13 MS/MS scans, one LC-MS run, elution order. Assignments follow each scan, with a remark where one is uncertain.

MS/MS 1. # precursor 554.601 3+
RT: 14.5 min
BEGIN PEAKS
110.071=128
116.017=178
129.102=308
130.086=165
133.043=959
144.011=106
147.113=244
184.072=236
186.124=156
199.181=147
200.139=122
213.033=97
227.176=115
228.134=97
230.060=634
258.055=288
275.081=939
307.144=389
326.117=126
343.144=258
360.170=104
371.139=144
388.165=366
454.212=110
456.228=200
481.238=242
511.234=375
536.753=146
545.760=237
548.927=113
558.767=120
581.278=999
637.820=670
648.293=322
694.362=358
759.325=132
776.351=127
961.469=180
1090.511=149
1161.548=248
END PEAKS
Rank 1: C[Carbamidomethyl]NLLAEK[Carbamidomethyl]QHGFC[Carbamidomethyl]K [0.90]
Bonds covered: 11 of 12
Fragment ions:
147.113  y1+
307.144  y2+
454.212  y3+
511.234  y4+
648.293  y5+
776.351  y6+
961.469  y7+
481.238  y7++
1090.511  y8+
545.760  y8++
1161.548  y9+
581.278  y9++
637.820  y10++
694.362  y11++
275.081  b2+
388.165  b3+
129.102  y1-H2O+
130.086  y1-NH3+
759.325  y6-NH3+
536.753  y8-H2O++
258.055  b2-NH3+
371.139  b3-NH3+
133.043  a1+
360.170  a3+
548.927  parent-NH3+++
199.181  int LL-CO
200.139  int NL-CO
227.176  int LL
228.134  int NL
110.071  immonium H

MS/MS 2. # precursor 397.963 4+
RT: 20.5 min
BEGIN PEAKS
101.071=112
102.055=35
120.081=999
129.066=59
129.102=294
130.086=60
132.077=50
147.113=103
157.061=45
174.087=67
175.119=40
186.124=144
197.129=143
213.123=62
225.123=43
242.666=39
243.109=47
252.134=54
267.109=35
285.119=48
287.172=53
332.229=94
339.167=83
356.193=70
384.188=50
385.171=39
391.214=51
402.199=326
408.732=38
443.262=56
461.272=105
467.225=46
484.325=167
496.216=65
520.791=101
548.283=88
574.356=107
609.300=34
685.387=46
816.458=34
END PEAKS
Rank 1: unassigned

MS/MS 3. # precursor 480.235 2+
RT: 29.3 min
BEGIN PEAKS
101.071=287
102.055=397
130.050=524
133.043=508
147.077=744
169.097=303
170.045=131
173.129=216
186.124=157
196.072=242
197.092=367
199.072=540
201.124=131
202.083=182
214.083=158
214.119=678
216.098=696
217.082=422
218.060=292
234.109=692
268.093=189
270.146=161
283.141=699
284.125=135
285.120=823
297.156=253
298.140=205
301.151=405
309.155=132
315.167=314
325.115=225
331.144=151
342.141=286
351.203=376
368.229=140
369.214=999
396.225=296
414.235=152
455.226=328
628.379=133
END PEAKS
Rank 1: unassigned

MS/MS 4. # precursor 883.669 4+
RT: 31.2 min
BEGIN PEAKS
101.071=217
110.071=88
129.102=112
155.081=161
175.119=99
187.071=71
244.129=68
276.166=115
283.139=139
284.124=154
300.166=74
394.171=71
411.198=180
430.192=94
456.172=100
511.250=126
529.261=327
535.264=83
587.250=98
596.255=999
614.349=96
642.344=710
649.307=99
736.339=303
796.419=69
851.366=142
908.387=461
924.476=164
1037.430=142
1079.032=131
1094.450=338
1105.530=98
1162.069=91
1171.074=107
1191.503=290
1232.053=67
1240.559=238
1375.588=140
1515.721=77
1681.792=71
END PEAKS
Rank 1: no peptide assigned

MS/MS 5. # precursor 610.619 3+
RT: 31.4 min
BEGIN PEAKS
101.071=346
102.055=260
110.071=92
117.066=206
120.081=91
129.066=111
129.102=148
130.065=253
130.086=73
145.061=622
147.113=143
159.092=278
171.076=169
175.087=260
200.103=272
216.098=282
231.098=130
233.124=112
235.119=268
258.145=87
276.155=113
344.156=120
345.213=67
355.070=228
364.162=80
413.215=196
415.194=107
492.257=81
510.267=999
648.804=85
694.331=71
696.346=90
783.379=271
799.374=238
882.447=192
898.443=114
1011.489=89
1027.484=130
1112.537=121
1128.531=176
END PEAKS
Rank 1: SGAQATW[Oxidation]TEVSWPHEK [0.65]; else something else [0.35]
Fragment ions:
147.113  y1+
276.155  y2+
413.215  y3+
510.267  y4+
696.346  y5+
783.379  y6+
882.447  y7+
1011.489  y8+
1112.537  y9+
145.061  b2+
216.098  b3+
344.156  b4+
415.194  b5+
129.102  y1-H2O+
130.086  y1-NH3+
258.145  y2-H2O+
492.257  y4-H2O+
648.804  y10-H2O++
799.374  y13-NH3++
117.066  a2+
129.066  int GA
200.103  int AQ
231.098  int TE
235.119  int PH
364.162  int PHE
101.071  immonium Q
102.055  immonium E
110.071  immonium H
159.092  immonium W

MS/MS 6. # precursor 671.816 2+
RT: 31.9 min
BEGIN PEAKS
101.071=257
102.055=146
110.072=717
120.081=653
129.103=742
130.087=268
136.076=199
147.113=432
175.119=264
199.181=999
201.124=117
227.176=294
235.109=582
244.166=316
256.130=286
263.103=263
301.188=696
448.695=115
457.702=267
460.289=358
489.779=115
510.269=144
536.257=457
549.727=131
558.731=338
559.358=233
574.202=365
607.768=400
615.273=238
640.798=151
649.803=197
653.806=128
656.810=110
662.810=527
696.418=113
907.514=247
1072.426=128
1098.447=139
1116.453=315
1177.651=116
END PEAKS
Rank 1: LISDFPEATSPK plus a calcium ion in place of two protons (+37.947 Da), site not determined [0.40]; else something else [0.60]
Fragment ions:
147.113  y1+
244.166  y2+
457.702  y8++
1116.453  y10+
558.731  y10++
615.273  y11++
227.176  b2+
129.103  y1-H2O+
130.087  y1-NH3+
448.695  y8-H2O++
1098.447  y10-H2O+
549.727  y10-H2O++
199.181  a2+
662.810  parent-H2O++
201.124  int IS
235.109  int DF-CO
263.103  int DF
120.081  immonium F

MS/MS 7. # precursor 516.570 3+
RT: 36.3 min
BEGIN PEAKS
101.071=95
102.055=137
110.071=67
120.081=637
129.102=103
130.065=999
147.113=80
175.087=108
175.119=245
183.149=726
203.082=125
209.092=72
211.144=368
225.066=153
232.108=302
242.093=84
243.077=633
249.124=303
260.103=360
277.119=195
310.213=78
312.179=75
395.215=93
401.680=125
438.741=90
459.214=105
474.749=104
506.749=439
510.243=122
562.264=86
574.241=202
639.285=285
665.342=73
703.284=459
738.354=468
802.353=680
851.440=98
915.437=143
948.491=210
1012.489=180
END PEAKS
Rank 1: GW[Oxidation]FEPIVEDM[Oxidation]HR [0.70]; else something else [0.30]
Fragment ions:
175.119  y1+
312.179  y2+
459.214  y3+
574.241  y4+
703.284  y5+
802.353  y6+
401.680  y6++
915.437  y7+
1012.489  y8+
506.749  y8++
260.103  b2+
395.215  y3-CH4SO+
510.243  y4-CH4SO+
639.285  y5-CH4SO+
738.354  y6-CH4SO+
851.440  y7-CH4SO+
948.491  y8-CH4SO+
474.749  y8-CH4SO++
562.264  y9-H2O++
242.093  b2-H2O+
232.108  a2+
183.149  int PI-CO
211.144  int PI
249.124  int FE-CO
277.119  int FE
310.213  int PIV
102.055  immonium E
110.071  immonium H
120.081  immonium F

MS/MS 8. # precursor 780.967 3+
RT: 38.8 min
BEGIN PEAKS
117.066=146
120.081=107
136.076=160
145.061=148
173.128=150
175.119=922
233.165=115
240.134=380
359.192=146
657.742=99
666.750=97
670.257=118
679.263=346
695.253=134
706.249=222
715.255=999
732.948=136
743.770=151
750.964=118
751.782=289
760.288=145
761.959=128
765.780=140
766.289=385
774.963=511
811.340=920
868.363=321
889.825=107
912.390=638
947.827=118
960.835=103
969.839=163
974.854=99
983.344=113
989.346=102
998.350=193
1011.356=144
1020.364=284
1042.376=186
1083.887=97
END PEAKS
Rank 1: GSITC[Carbamidomethyl]TYYGWSDTPSC[Carbamidomethyl]YER plus a calcium ion in place of two protons (+37.947 Da), site not determined [0.40]; else something else [0.60]
Fragment ions:
175.119  y1+
811.340  y6+
912.390  y7+
1042.376  y16++
695.253  y16+++
732.948  y17+++
761.959  y18+++
145.061  b2+
359.192  b4+
983.344  y15-NH3++
240.134  b3-H2O+
117.066  a2+
774.963  parent-H2O+++
136.076  immonium Y

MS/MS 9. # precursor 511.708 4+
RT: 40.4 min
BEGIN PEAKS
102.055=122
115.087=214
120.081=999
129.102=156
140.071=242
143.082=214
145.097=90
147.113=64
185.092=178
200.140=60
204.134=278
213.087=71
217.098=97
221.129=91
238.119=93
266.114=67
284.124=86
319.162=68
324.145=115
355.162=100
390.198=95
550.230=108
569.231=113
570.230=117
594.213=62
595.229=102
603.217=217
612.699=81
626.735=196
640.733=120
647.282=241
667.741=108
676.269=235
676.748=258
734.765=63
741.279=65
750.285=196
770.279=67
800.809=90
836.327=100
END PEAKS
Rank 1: none found

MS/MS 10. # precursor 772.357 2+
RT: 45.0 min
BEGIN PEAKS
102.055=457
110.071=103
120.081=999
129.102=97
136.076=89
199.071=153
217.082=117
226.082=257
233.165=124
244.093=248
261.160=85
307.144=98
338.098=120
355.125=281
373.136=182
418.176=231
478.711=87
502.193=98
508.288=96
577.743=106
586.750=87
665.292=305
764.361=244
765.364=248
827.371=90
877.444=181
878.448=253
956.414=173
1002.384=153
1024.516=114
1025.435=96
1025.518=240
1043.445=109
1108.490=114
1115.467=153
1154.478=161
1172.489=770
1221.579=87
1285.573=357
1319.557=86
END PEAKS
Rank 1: ENEFFIVTQT[Formyl]C[Carbamidomethyl]K [0.60]; else ENEFFIVT[Formyl]QTC[Carbamidomethyl]K [0.30]
Fragment ions, taking the likeliest candidate:
307.144  y2+
665.292  y5+
764.361  y6+
877.444  y7+
1024.516  y8+
244.093  b2+
373.136  b3+
129.102  y1-H2O+
418.176  y3-H2O+
226.082  b2-H2O+
355.125  b3-H2O+
502.193  b4-H2O+
102.055  a1+
233.165  int FI-CO
261.160  int FI
120.081  immonium F

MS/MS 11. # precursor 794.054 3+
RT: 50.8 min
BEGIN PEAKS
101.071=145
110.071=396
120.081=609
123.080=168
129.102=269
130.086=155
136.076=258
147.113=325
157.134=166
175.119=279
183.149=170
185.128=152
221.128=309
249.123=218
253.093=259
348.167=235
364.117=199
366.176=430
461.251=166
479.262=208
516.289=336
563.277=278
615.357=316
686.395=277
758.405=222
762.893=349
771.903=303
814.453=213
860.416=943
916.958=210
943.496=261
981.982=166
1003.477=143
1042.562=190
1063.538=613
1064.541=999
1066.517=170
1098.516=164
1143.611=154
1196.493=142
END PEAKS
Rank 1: IASM[Oxidation]EIPNDDITVEQAVGLGNR plus a sodium ion in place of a proton (+21.982 Da), site not determined [0.90]
Fragment ions:
175.119  y1+
516.289  y5+
615.357  y6+
686.395  y7+
814.453  y8+
943.496  y9+
1042.562  y10+
1143.611  y11+
860.416  y16++
916.958  y17++
1098.516  y20++
185.128  b2+
1066.517  y20-CH4SO++
157.134  a2+
364.117  int SM[Oxidation]E
101.071  immonium Q

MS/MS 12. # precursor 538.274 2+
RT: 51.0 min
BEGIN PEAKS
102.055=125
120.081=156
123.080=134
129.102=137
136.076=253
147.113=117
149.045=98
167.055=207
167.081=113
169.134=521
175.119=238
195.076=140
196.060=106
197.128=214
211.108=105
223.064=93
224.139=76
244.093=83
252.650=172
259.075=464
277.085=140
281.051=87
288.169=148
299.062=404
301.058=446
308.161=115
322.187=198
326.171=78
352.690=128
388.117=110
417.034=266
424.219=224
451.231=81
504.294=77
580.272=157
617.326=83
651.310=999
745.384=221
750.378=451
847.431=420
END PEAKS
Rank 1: [Formyl]-LSPVAEEFR [0.70]; else LS[Formyl]PVAEEFR [0.15]
Fragment ions, taking the likeliest candidate:
175.119  y1+
322.187  y2+
451.231  y3+
580.272  y4+
651.310  y5+
750.378  y6+
847.431  y7+
424.219  y7++
326.171  b3+
211.108  b2-H2O+
308.161  b3-H2O+
102.055  immonium E
120.081  immonium F

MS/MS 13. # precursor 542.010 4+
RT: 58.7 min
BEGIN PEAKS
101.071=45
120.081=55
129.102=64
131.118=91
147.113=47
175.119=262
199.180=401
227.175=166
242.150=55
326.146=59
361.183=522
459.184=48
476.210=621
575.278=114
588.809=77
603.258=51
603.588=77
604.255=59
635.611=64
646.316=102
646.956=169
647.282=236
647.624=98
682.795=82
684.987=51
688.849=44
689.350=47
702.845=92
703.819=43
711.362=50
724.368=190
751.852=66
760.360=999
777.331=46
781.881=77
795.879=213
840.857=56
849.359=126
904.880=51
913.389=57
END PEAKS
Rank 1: IILQGSPVVQMAEDAVDGER with a calcium ion in place of two protons (+37.947 Da); the site is not settled [0.40]; else something else [0.60]
Fragment ions:
175.119  y1+
361.183  y3+
476.210  y4+
575.278  y5+
646.316  y6+
777.331  y14++
849.359  y16++
913.389  y17++
227.175  b2+
459.184  y4-NH3+
904.880  y17-NH3++
199.180  a2+
242.150  int LQ
101.071  immonium Q

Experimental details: The sample comes from Mus musculus. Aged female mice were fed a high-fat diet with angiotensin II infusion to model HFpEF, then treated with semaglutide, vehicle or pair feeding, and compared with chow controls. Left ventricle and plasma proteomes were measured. Proteins from plasma digested with trypsin, peptides fractionated offline (Dionex Ultimate 3000), separated by Easy-nLC 1200 and measured on Orbitrap Exploris 480 or Q Exactive HF; DDA library runs, DIA for samples. Sample conditions: material: blood plasma. Digestion was done with trypsin. Acquired with HCD fragmentation.